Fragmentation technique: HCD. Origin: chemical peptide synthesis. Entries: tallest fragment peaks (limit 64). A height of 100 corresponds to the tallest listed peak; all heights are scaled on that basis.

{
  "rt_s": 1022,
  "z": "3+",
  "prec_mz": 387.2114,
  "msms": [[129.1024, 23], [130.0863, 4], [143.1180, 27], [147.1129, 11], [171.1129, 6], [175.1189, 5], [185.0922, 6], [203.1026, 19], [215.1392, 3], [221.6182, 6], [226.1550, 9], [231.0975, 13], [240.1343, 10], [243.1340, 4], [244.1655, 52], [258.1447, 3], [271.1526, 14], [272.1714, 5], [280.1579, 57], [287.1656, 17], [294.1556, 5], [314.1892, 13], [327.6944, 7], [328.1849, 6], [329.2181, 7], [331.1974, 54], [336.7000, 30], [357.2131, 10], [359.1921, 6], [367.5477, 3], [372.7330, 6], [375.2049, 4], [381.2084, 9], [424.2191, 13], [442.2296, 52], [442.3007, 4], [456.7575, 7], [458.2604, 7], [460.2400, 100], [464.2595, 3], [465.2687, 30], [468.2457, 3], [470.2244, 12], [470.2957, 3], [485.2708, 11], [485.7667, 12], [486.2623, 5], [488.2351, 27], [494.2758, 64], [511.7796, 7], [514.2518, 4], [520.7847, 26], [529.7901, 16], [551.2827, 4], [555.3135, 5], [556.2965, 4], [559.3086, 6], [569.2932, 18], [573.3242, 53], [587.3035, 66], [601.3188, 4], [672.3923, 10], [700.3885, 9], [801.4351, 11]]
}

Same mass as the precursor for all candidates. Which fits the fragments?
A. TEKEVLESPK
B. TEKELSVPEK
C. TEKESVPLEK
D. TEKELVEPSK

Selected: A, TEKEVLESPK.

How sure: 0.99
Peaks accounted for:
ion	m/z
y1	147.1129
y2	244.1655
y3	331.1974
y4	460.2400
y5	573.3242
y5^2	287.1656
y6	672.3923
y6^2	336.7000
y7	801.4351
y8^2	465.2687
y9^2	529.7901
b2	231.0975
b3	359.1921
b4	488.2351
b5	587.3035
b5^2	294.1556
b6	700.3885
y1-H2O	129.1024
y1-NH3	130.0863
y2-H2O	226.1550
y4-H2O	442.2296
y4-H2O^2	221.6182
y5-H2O	555.3135
y5-NH3	556.2965
y6-H2O^2	327.6944
y6-NH3^2	328.1849
y8-NH3^2	456.7575
y9-H2O^2	520.7847
b4-H2O	470.2244
b5-H2O	569.2932
a2	203.1026
a5	559.3086
precursor-H2O^3	381.2084
internal SP	185.0922
internal LE-CO	215.1392
internal EK-H2O	240.1343
internal LE	243.1340
internal EK	258.1447
internal KEV	357.2131
internal KEVL	470.2957